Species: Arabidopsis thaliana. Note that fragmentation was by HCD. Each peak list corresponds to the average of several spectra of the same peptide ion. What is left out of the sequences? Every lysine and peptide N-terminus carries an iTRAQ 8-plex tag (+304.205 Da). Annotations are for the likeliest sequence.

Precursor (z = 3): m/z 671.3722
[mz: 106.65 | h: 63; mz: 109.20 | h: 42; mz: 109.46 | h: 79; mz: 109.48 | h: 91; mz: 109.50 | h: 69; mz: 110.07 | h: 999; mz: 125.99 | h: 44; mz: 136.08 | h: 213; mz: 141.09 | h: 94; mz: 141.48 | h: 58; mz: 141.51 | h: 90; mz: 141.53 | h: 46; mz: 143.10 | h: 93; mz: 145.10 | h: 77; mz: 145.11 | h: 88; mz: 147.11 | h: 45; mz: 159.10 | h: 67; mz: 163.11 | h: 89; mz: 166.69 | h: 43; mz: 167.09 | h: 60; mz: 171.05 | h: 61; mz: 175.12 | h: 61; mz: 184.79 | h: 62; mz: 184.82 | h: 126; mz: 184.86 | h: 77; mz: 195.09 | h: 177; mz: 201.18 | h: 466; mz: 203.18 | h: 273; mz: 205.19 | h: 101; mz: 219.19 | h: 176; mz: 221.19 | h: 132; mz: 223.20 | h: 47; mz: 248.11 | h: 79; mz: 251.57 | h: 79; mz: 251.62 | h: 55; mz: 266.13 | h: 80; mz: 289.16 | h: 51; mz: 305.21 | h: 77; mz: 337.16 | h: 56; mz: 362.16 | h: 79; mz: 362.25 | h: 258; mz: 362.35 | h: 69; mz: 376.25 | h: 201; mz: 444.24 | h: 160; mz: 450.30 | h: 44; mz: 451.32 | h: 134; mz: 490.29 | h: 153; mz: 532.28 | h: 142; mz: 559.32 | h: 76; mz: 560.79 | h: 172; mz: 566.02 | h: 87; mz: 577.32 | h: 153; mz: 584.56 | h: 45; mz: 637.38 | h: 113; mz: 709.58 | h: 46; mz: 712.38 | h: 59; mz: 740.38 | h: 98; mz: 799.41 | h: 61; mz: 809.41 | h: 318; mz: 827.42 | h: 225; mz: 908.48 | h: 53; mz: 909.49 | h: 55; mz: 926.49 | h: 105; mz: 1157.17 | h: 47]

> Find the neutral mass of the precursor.
2011.095 Da, found by subtracting 1.00728 from the m/z and multiplying the difference by 3.

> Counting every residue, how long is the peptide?
A total of 14 residues.

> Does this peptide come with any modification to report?
No, there is none to report.

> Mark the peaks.
451.32 y1 +K, 637.38 y3 +GE, 376.25 b1 +A, 490.29 b2 +N, 577.32 b3 +S, 740.38 b4 +Y, 827.42 b5 +S, 926.49 b6 +V, 532.28 b7 2+ +H, 560.79 b8 2+ +G, 559.32 b3-H2O, 809.41 b5-H2O, 908.48 b6-H2O, 712.38 a4, 167.09 int. HG-CO, 195.09 int. HG, 266.13 int. HGA, 337.16 int. HGAA, 110.07 imm(H), 136.08 imm(Y), 305.21 tag ion, 909.49 b6-H2O iso1

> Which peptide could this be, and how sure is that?
ANSYSVHGAALGEK [confident]

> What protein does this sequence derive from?
Transketolase-1, chloroplastic (TKL-1, Q8RWV0), residues 334 to 347; the same sequence is also encoded elsewhere (other genes: 1).

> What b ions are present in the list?
b1, b2, b3, b4, b5, b6, b7 and b8.